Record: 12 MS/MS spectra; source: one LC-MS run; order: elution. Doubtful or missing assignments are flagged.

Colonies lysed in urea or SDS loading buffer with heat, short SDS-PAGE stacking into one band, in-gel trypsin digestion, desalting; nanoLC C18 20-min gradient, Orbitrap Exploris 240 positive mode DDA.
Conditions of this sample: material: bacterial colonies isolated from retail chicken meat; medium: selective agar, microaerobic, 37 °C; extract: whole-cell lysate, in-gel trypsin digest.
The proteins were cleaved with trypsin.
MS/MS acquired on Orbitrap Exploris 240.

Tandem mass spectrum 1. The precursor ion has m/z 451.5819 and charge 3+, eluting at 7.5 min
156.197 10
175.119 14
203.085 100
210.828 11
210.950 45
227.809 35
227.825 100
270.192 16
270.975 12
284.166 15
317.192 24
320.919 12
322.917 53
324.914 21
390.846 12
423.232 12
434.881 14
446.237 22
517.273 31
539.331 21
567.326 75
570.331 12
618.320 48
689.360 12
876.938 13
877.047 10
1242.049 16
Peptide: LRPAEPATAEAAR
P(correct): 99%
Competing matches: none close
Mods: none | Chemical formula: C57H97N19O19 | Calculated monoisotopic mass: 1351.7208 Da | Mass error: +2.3 ppm | Intensity explained: 36% | Stretches of unproven order: L1-R2, P3-E5
Fragment matches:
175.119: y1
317.192: y3
446.237: y4
517.273: y5
618.320: y6
689.360: y7
270.192: b2
567.326: b5
284.166: b5^2+
539.331: a5

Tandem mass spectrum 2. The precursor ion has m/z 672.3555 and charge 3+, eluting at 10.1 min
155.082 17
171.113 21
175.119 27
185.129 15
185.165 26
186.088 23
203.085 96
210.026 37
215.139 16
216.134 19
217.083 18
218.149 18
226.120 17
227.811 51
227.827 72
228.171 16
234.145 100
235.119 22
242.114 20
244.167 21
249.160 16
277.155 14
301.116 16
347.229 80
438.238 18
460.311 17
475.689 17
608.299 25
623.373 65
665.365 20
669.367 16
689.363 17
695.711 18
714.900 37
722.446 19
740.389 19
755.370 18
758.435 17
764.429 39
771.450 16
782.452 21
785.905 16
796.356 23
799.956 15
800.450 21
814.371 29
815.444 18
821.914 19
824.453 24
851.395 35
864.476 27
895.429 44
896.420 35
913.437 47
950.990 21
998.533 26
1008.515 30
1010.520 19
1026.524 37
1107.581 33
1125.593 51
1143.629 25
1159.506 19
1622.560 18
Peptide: ASEEAVVLLNRGDSVNVSR
P(correct): 90%
Competing matches: none close
Mods: none | Chemical formula: C83H143N27O31 | Calculated monoisotopic mass: 2014.0443 Da | Mass error: +0.2 ppm | Intensity explained: 9% | Stretches of unproven order: A1-E3, L8-S18
Fragment matches:
175.119: y1
665.365: y12^2+
714.900: y13^2+
764.429: y14^2+
799.956: y15^2+
864.476: y16^2+

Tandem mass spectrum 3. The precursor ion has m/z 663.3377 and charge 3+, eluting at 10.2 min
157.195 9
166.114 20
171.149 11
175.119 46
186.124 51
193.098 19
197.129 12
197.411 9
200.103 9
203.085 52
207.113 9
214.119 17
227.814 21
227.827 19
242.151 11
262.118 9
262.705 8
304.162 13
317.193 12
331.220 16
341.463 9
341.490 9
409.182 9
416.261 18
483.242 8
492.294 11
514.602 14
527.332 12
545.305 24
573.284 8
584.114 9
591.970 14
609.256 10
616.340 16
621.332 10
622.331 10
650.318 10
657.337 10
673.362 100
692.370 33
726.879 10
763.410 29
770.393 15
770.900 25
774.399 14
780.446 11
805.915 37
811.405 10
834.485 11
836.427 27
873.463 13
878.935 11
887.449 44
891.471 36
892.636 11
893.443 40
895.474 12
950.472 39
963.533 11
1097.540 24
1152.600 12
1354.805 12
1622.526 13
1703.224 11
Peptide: AAVIHEAAQFGGYGAEVAAR
P(correct): 99%
Competing matches: none close
Mods: none | Chemical formula: C88H134N26O27 | Calculated monoisotopic mass: 1986.9912 Da | Mass error: +0.0 ppm | Intensity explained: 44% | Stretches of unproven order: A1-V3, I4-H5
Fragment matches:
175.119: y1
317.193: y3
416.261: y4
545.305: y5
616.340: y6
673.362: y7
836.427: y8
893.443: y9
950.472: y10
1097.540: y11
242.151: b3
492.294: b5
621.332: b6
692.370: b7
763.410: b8
891.471: b9
873.463: b9-H2O
657.337: precursor-H2O^3+
200.103: int AQ
262.118: int FGG
409.182: int HEAA

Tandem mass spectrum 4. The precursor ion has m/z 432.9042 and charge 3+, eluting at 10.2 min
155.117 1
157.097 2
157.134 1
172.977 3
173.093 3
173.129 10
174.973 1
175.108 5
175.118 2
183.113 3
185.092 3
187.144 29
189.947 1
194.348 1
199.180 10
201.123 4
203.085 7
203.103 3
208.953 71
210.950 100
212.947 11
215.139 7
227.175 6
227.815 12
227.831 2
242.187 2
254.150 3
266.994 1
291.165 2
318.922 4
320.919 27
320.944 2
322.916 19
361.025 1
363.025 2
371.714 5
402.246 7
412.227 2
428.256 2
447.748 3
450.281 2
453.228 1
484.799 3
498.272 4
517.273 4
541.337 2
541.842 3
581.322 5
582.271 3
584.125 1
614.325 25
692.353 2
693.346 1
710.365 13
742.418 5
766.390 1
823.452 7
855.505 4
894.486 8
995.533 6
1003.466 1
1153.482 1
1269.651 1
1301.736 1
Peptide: TTVTAIEMFRK
P(correct): 90%
Competing matches: none close
Mods: none | Chemical formula: C57H97N15O17S | Calculated monoisotopic mass: 1295.6908 Da | Mass error: +0.0 ppm | Intensity explained: 14% | Stretches of unproven order: F9-K11
Fragment matches:
450.281: y3
581.322: y4
291.165: y4^2+
710.365: y5
823.452: y6
412.227: y6^2+
894.486: y7
447.748: y7^2+
995.533: y8
498.272: y8^2+
203.103: b2
692.353: y5-H2O
693.346: y5-NH3
185.092: b2-H2O
175.108: a2

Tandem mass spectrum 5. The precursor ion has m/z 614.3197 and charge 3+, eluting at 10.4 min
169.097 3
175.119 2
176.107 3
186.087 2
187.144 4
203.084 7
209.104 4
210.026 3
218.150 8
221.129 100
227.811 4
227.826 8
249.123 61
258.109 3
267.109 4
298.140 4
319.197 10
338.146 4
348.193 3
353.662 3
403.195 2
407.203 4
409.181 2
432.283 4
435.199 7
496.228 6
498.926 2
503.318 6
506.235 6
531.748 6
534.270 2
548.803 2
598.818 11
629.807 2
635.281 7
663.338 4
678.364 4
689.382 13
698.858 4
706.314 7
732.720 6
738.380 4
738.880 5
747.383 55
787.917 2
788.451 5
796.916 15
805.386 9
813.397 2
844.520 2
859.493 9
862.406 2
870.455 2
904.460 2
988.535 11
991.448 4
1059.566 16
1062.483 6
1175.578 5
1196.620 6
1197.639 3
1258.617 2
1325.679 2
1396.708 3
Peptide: TFVPAEHAEAVGEALTAK
P(correct): 99%
Competing matches: none close
Mods: none | Chemical formula: C82H129N21O27 | Calculated monoisotopic mass: 1839.9367 Da | Mass error: +0.3 ppm | Intensity explained: 78% | Stretches of unproven order: G12-E13, A17-K18
Fragment matches:
218.150: y2
319.197: y3
432.283: y4
503.318: y5
689.382: y7
788.451: y8
859.493: y9
988.535: y10
1059.566: y11
1196.620: y12
598.818: y12^2+
1325.679: y13
663.338: y13^2+
1396.708: y14
698.858: y14^2+
747.383: y15^2+
796.916: y16^2+
870.455: y17^2+
249.123: b2
348.193: b3
738.380: y15-H2O^2+
787.917: y16-H2O^2+
221.129: a2
169.097: int PA
209.104: int HA
258.109: int GEA
267.109: int EH
298.140: int PAE
338.146: int AEH
409.181: int AEHA
435.199: int PAEH
506.235: int PAEHA
635.281: int PAEHAE
738.880: y15-H2O^2+ M+1

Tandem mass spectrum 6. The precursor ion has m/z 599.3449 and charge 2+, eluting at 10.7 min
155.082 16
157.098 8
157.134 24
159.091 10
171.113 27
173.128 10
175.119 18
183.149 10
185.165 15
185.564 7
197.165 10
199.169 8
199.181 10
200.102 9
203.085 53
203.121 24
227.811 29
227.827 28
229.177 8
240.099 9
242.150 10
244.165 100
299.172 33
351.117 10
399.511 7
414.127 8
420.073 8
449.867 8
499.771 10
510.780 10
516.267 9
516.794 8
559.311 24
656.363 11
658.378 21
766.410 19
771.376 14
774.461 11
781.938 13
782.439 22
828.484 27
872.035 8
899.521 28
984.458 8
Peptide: GLQAGLVSIDPK
P(correct): 99%
Competing matches: none close
Mods: none | Chemical formula: C53H92N14O17 | Calculated monoisotopic mass: 1196.6765 Da | Mass error: -1.0 ppm | Intensity explained: 36% | Stretches of unproven order: G1-L2, G5-L6, S8-D10, P11-K12
Fragment matches:
244.165: y2
559.311: y5
658.378: y6
828.484: y8
899.521: y9
171.113: b2
299.172: b3
242.150: int AGL

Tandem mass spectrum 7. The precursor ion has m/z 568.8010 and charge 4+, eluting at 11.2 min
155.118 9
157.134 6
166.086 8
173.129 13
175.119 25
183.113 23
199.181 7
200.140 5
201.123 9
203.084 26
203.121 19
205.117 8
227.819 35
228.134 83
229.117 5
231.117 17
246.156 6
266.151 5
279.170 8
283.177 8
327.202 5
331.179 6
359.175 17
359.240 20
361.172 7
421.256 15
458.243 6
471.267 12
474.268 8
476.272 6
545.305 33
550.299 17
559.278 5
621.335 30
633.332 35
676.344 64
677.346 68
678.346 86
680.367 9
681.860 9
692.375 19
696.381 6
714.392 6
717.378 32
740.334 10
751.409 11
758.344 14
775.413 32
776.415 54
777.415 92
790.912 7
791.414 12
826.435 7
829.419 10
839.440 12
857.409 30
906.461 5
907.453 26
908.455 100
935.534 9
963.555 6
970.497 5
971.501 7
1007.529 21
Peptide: GRGSLVGSVVTHDPAFAAEFVR
P(correct): 90%
Competing matches: none close
Mods: none | Chemical formula: C101H158N30O30 | Calculated monoisotopic mass: 2271.1760 Da | Mass error: -0.5 ppm | Intensity explained: 20% | Stretches of unproven order: G1-L5, V6-S8, V9-D13, F20-V21
Fragment matches:
175.119: y1
421.256: y3
550.299: y4
621.335: y5
692.375: y6
839.440: y7
1007.529: y9
471.267: b5
714.392: b8
633.332: b13^2+
681.860: b14^2+
717.378: b15^2+
790.912: b16^2+
826.435: b17^2+
696.381: b8-H2O
791.414: b16^2+ M+1
Another precursor seems to contribute: GAVMVMADLAR, 2+, precursor 567.29. Ions: b3 228.134, y2 246.156, b4 359.175, y3 359.240, b5 458.243, y4 474.268, y5 545.305, y6 676.344, y7 775.413

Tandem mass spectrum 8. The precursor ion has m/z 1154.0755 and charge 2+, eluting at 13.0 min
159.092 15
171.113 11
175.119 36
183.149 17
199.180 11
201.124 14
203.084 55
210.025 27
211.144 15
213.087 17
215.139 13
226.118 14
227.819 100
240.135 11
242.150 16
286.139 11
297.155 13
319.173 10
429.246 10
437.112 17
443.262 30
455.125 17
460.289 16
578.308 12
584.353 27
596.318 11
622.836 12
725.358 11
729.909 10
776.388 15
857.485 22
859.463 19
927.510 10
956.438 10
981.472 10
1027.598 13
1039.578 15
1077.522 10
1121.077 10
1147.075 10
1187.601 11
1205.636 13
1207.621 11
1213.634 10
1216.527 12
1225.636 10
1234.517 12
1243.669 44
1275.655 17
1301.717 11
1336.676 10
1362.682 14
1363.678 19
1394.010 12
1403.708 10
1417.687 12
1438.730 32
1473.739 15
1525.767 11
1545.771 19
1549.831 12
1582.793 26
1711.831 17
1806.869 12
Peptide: (pyro)-QGWKIEGSPEWAEELPQLAR
P(correct): 90%
Competing matches: none close
Mods: cyclisation to pyroglutamate on the N-terminus | Chemical formula: C105H155N27O32 | Calculated monoisotopic mass: 2306.1331 Da | Mass error: +1.4 ppm | Intensity explained: 18% | Stretches of unproven order: Q1-I5, P9-L15, P16-A19
Fragment matches:
175.119: y1
584.353: y5
1438.730: y12
1525.767: y13
1582.793: y14
1711.831: y15
596.318: b5
725.358: b6
578.308: b5-H2O
159.092: Imm-W

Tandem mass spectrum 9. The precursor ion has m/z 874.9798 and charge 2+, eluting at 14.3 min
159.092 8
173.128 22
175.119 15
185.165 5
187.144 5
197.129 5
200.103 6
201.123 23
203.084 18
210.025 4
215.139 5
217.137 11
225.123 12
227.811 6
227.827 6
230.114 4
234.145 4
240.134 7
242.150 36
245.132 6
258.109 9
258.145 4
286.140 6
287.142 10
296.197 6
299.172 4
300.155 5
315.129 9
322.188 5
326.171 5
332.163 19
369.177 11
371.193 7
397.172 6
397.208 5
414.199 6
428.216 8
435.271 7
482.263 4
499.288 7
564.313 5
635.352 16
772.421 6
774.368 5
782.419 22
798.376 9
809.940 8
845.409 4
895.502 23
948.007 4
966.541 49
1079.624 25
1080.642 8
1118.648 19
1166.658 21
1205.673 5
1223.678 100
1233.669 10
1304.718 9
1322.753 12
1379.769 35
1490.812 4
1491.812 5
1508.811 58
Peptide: SLMIADPETFALLLSK
P(correct): 90%
Competing matches: none close
Mods: none | Chemical formula: C80H133N17O24S | Calculated monoisotopic mass: 1747.9430 Da | Mass error: +1.2 ppm | Intensity explained: 13% | Stretches of unproven order: S1-L2, P7-L14, S15-K16
Fragment matches:
234.145: y2
1118.648: y10
1233.669: y11
1304.718: y12
201.123: b2
332.163: b3
173.128: a2

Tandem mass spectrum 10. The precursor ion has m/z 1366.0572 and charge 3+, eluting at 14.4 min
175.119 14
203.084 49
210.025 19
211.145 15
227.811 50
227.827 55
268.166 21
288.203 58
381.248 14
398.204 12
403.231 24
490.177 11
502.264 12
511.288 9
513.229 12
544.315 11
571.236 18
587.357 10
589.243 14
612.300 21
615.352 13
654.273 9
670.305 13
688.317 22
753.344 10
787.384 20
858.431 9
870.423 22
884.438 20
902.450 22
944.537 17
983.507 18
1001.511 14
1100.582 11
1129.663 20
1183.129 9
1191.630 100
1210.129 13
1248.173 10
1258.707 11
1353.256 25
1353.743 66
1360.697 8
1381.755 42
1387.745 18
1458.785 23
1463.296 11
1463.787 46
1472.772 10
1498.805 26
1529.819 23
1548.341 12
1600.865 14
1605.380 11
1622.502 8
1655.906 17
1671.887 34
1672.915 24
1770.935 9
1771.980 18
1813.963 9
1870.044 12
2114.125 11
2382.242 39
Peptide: VVSEGTDVTLVAYGPLIPTAQDVVAAAAEEGKSVELIDLR
P(correct): 99%
Competing matches: none close
Mods: none | Chemical formula: C181H299N45O62 | Calculated monoisotopic mass: 4095.1627 Da | Mass error: -3.2 ppm | Intensity explained: 57% | Stretches of unproven order: V1-D7, T9-L10, P15-L16, P18-D22, G31-K32, S33-I37
Fragment matches:
175.119: y1
288.203: y2
403.231: y3
944.537: y8
1129.663: y10
1258.707: y11
1387.745: y12
1458.785: y13
1529.819: y14
1600.865: y15
1671.887: y16
1770.935: y17
1870.044: y18
2382.242: y23
1191.630: y23^2+
1248.173: y24^2+
1353.256: y26^2+
1381.755: y27^2+
1463.296: y28^2+
1498.805: y29^2+
1548.341: y30^2+
688.317: b7
787.384: b8
1001.511: b10
1100.582: b11
1183.129: y23-NH3^2+
268.166: b3-H2O
670.305: b7-H2O
870.423: b9-H2O
983.507: b10-H2O
211.145: int PL
381.248: int GPLI
398.204: int PTAQ
513.229: int PTAQD
612.300: int PTAQDV

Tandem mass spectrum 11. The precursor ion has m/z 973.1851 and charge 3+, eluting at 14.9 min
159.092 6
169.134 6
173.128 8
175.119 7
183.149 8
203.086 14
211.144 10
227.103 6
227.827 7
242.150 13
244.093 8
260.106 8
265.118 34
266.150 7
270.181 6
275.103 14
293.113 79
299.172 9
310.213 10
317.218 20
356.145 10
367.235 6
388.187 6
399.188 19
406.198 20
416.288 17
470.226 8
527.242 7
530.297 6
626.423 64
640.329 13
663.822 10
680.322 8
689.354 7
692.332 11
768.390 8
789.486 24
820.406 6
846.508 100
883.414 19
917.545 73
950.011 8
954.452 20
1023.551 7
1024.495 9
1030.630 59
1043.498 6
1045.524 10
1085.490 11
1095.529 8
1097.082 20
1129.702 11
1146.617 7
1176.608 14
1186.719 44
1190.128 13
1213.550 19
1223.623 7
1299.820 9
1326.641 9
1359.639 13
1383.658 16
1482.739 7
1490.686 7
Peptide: EYIPSVDAGIQDAMQLGVLAGYPLVGIK
P(correct): 99%
Competing matches: none close
Mods: none | Chemical formula: C133H213N31O40S | Calculated monoisotopic mass: 2916.5307 Da | Mass error: +1.0 ppm | Intensity explained: 67% | Stretches of unproven order: E1-Y2, P4-V6, D7-I10, Q11-A13, Q15-L16, P23-L24, G26-K28
Fragment matches:
317.218: y3
416.288: y4
626.423: y6
789.486: y7
846.508: y8
917.545: y9
1030.630: y10
1129.702: y11
1186.719: y12
293.113: b2
406.198: b3
689.354: b6
1045.524: b10
1359.639: b13
1490.686: b14
275.103: b2-H2O
388.187: b3-H2O
265.118: a2
183.149: int IP-CO
203.086: int AM
211.144: int IP
244.093: int QD
260.106: int MQ
270.181: int LGV
299.172: int GIQ
310.213: int PLV
367.235: int PLVG
399.188: int PSVD
470.226: int PSVDA
Another precursor seems to contribute: IAGEDIWPMPIPEEMLAGFDSTAADLK, 3+, precursor 973.14. Ions: b3 242.150, y8 820.406, y10 1024.495, y11 1095.529

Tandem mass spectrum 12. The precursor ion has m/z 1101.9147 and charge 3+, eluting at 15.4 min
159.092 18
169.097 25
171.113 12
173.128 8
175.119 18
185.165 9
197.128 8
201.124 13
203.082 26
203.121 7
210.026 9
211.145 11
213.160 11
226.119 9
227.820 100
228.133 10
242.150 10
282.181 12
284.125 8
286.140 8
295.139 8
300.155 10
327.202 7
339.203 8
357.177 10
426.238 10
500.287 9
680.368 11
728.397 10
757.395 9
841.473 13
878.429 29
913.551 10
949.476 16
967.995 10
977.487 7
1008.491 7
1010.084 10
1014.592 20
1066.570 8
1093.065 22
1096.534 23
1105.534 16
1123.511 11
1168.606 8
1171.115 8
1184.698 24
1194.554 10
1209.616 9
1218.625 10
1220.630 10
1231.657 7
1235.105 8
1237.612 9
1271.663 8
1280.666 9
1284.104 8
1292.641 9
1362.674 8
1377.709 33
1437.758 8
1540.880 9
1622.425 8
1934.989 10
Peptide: GLAMGAGDAVHIADEELLGADLGLTAEVLAAAIR
P(correct): 60%
Competing matches: none close
Fragment matches:
175.119: y1
913.551: y9
1014.592: y10
1184.698: y12
1540.880: y16
171.113: b2
242.150: b3
1437.758: b30^2+